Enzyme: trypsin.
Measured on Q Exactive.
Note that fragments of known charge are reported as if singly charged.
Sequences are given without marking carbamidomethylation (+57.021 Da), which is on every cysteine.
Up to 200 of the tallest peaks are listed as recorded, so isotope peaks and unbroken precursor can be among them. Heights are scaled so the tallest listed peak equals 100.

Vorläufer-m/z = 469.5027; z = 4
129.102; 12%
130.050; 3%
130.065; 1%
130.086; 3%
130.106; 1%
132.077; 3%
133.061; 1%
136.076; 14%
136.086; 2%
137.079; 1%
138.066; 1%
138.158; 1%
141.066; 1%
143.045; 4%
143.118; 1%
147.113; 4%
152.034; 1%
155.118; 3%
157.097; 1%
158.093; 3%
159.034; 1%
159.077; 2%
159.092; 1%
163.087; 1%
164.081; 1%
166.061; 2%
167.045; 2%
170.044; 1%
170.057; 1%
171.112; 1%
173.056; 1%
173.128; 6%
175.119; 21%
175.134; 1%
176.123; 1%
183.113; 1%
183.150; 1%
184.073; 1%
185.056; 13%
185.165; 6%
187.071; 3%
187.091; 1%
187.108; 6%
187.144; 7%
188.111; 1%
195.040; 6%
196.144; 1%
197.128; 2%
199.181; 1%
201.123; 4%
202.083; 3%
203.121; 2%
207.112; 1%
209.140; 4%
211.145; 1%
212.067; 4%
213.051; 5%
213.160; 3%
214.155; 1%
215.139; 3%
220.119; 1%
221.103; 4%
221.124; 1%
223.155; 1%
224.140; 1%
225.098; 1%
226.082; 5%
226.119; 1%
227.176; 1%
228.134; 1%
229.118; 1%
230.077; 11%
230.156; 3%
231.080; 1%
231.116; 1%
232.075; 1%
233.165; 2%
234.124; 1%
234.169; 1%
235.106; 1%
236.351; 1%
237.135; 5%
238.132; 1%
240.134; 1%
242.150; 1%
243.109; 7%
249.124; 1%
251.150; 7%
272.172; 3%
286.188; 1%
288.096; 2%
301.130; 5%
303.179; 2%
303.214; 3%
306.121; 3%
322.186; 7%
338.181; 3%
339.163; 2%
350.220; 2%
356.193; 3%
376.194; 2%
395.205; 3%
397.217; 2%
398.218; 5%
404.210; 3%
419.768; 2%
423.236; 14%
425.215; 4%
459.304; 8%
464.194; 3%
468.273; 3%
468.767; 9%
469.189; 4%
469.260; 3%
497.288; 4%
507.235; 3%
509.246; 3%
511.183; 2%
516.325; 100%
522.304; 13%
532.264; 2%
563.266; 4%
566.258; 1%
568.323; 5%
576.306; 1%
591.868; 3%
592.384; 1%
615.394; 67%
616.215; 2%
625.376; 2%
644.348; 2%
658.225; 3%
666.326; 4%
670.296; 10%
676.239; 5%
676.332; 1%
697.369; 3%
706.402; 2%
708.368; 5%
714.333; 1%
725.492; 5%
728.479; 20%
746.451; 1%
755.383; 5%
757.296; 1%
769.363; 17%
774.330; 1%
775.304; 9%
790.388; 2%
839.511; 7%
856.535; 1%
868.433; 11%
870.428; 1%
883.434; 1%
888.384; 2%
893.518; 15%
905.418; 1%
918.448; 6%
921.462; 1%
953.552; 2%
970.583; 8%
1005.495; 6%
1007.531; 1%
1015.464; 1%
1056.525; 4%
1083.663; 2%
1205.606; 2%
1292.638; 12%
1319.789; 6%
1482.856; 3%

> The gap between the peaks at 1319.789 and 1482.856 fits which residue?
The gap comes to 163.067. The residue that fits is tyrosine (Y), residue mass 163.063.

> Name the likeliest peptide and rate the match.
DNYYHVINQLVGGVKR
Estimated probability: 0.99

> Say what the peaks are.
129.102,internal VG-CO
136.076,immonium Y
137.079,immonium Y 13C
157.097,internal VG
158.093,y1-NH3
175.119,y1
176.123,y1 13C
185.165,internal VI-CO
202.083,a2
209.140,internal HV-CO
212.067,b2-H2O
213.051,b2-NH3
213.160,internal VI
214.155,internal QL-CO
228.134,internal IN
230.077,b2
230.156,y4++
231.080,b2 13C
237.135,internal HV
242.150,internal QL
243.109,internal NQ
301.130,internal YH
303.214,y2
350.220,internal HVI
356.193,internal INQ
459.304,y4
464.194,internal YYH
516.325,y5
591.868,y11++
615.394,y6
676.239,b5-NH3
728.479,y7
775.304,b6-NH3
839.511,y8-NH3
856.535,y8
888.384,b7-NH3
905.418,b7
953.552,y9-NH3
970.583,y9
1083.663,y10
1319.789,y12
1482.856,y13

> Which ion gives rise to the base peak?
m/z: 516.325 | Ion: y5 | Description: the last 5 residues (GGVKR), charge 1+